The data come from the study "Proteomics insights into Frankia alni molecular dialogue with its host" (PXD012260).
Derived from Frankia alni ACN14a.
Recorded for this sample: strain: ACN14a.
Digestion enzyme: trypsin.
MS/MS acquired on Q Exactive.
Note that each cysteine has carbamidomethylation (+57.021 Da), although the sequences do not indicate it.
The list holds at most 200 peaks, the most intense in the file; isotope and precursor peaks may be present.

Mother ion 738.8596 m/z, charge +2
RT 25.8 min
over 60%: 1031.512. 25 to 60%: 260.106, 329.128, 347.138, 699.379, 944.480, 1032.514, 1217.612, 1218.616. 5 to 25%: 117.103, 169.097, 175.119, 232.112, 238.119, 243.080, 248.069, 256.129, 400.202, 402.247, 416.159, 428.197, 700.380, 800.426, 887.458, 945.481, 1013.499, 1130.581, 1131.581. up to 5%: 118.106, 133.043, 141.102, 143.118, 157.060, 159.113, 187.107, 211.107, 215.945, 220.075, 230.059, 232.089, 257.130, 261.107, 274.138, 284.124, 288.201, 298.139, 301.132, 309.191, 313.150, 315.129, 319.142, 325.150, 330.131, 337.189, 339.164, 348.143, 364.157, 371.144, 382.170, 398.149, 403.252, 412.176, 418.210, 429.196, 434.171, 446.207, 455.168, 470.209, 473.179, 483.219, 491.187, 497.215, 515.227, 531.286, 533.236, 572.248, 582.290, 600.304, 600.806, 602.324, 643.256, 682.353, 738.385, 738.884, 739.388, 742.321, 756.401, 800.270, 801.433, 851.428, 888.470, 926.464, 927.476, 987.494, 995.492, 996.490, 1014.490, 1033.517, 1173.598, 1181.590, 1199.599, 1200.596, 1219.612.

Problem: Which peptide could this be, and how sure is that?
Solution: VCSVSGSTPAENIR
Confidence: 99%
Alternative assignments: none

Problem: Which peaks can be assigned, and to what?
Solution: immonium C(cam) at 133.043, internal PA-28 at 141.102, internal SV-28 at 159.113, internal PA at 169.097, y1 at 175.119, internal SV at 187.107, internal CS-28 at 220.075, internal CS-18 at 230.059, a2 at 232.112, internal CS at 248.069, internal SVS-18 at 256.129, internal SVS-18 isotope at 257.130, b2 at 260.106, b2 isotope at 261.107, internal SVS at 274.138, y2 at 288.201, internal PAE at 298.139, internal AEN at 315.129, a3 at 319.142, b3-18 at 329.128, b3-18 isotope at 330.131, b3 at 347.138, b3 isotope at 348.143, y3 at 402.247, y3 isotope at 403.252, a4 at 418.210, b4-18 at 428.197, b4-18 isotope at 429.196, internal CSVS at 434.171, b4 at 446.207, b5-18 at 515.227, y4 at 531.286, b5 at 533.236, b6-18 at 572.248, y12-18^2+ at 600.304, y12-18^2+ isotope at 600.806, y5 at 602.324, y6-17 at 682.353, y6 at 699.379, y6 isotope at 700.380, y7 at 800.426, y7 isotope at 801.433, y8 at 887.458, y9-18 at 926.464, y9-18 isotope at 927.476, y9 at 944.480, y9 isotope at 945.481, y10-18 at 1013.499, y10 at 1031.512, y10 isotope at 1032.514, y10 2nd isotope at 1033.517, y11 at 1130.581, y11 isotope at 1131.581, y12-18 at 1199.599, y12-18 isotope at 1200.596, y12 at 1217.612, y12 isotope at 1218.616, y12 2nd isotope at 1219.612

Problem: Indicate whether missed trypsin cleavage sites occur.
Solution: None were missed.

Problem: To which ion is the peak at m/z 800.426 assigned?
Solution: The m/z 800.426 peak is y7, meaning the last 7 residues (TPAENIR), charge 1+.